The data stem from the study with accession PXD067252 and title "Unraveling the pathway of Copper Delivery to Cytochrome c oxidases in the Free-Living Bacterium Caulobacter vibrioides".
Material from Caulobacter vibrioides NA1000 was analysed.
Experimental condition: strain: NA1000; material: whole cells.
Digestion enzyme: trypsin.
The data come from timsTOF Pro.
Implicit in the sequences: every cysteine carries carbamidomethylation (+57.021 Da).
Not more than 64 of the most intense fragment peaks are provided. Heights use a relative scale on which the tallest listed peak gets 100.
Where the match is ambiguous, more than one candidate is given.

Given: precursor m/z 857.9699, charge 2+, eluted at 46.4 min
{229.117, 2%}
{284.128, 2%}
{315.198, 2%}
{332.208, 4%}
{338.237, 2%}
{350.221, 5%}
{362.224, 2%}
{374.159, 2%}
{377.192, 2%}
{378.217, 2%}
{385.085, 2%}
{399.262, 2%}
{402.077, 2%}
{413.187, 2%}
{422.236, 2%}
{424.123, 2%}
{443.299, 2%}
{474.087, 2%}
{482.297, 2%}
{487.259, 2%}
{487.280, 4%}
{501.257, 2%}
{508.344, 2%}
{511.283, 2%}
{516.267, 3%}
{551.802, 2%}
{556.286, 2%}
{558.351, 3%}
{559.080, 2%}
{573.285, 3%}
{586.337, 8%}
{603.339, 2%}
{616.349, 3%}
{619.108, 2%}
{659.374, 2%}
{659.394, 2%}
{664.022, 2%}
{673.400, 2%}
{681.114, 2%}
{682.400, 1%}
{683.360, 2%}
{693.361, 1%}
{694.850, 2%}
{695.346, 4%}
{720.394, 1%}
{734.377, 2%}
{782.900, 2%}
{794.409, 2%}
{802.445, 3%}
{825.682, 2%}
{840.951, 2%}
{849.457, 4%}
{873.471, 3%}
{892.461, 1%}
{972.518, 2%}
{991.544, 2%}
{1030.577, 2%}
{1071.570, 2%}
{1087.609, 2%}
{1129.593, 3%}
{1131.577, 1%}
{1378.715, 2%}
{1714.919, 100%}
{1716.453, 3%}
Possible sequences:
1. HLVHVSAIGADVNSPAK - probable
Modified residues: none
Calculated mass: 1713.9162 Da
Cleavages seen: 4 of 16
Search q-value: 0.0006
Protein: NADH-ubiquinone oxidoreductase subunit (CCNA_03718, A0A0H3CCA7)
Position in protein: 111-127
Species: Caulobacter vibrioides
Order not shown by the fragments: H1-V3, S6-S14, P15-K17
Marked peaks: 1714.919 -> precursor, 586.337 -> b5, 350.221 -> b3, 849.457 -> precursor-NH3 2+, 332.208 -> b3-H2O, 487.280 -> b4, 558.351 -> a5, 1129.593 -> y12, 556.286 -> y12-H2O 2+, 683.360 -> y14 2+, 315.198 -> y3